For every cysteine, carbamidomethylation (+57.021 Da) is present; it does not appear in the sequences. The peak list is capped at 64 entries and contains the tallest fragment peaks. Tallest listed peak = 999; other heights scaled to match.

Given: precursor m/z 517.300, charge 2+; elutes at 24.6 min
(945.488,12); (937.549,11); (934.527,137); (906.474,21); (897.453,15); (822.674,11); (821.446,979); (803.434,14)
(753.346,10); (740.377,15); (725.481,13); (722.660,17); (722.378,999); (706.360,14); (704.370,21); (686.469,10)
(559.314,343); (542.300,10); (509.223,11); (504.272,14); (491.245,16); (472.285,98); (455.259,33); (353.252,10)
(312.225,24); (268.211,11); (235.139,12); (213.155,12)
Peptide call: VLVYSPSLR, 0.99
Modified residues: none
Elemental formula: C48H80N12O13
Calculated mass: 1032.5968 Da
Bonds covered: 5 of 8
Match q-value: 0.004
Protein: Uncharacterized protein (PDIGIT_LOCUS9488, A0A9W4UI53)
Position in protein: 236-244
Species: Periconia digitata
Observed mass: 1032.585 Da
Residues the ladder does not order: P6-R9
Peak identities:
213.155: b2
312.225: b3
455.259: y4-17
472.285: y4
559.314: y5
704.370: y6-18
722.378: y6
803.434: y7-18
821.446: y7
934.527: y8

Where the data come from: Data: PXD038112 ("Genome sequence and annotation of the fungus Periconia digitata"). Sample organism: Periconia digitata. Conditions of this sample: strain: Y3 (CNCM I-4278); material: mycelium. Digest: trypsin. Spectra from timsTOF Pro.